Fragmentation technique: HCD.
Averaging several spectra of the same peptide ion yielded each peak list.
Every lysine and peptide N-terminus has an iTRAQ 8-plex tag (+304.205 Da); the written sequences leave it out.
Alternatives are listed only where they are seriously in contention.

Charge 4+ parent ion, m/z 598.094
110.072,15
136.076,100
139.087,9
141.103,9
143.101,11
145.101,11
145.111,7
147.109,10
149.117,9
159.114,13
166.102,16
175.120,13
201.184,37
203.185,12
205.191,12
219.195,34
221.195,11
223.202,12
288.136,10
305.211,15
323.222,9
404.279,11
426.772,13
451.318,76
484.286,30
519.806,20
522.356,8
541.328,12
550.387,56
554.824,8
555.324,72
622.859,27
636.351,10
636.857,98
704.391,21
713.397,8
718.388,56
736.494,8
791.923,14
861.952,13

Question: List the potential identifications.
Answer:
1. KDDAAYYFASVVK [firm, 99%]

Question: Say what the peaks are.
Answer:
y1	451.318
y2	550.387
y4	736.494
b2^2	426.772
b3^2	484.286
b4^2	519.806
b5^2	555.324
b6^2	636.857
b7^2	718.388
b8^2	791.923
b10-H2O^2	861.952
Y immonium	136.076
tag ion	305.211

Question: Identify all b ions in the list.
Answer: b2, b3, b4, b5, b6, b7 and b8.